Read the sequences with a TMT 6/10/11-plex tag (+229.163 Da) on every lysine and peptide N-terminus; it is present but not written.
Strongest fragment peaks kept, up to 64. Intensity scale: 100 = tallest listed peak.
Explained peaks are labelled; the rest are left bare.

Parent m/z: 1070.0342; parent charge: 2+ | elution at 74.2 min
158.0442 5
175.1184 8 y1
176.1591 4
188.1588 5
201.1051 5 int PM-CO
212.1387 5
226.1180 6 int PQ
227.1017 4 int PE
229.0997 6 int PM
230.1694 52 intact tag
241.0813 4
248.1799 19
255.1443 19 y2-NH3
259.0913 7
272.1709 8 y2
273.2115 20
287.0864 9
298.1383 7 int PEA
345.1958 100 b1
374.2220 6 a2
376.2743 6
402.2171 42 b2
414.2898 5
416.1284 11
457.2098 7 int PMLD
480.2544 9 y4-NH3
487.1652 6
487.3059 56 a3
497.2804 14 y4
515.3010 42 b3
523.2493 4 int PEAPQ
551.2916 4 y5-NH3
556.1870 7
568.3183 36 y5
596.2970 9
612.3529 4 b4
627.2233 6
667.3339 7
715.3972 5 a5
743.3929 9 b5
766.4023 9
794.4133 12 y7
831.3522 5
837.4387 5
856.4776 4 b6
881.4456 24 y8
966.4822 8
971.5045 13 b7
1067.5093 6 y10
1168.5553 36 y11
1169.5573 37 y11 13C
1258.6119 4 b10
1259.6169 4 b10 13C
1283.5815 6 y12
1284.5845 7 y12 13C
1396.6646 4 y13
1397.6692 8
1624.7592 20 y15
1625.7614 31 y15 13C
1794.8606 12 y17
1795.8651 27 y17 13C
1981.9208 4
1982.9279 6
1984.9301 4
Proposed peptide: DGIPMLDTGESPEAPQPR (prob. 99%)
Modified residues: only the fixed ones; Molecular formula: C88[13C]4H148N23[15N]O32S; Error: +1.0 ppm; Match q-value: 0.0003; Neutral mass: 2138.054 Da

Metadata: Taxonomy: Drosophila melanogaster. Sample conditions: run type: fraction series; strain: w1118; material: thorax (skeletal muscle), male; mixed conditions: age 1 week and 8 weeks; fraction: 4. Protein cleavage by trypsin. Spectra from Orbitrap Fusion, fragmentation method HCD.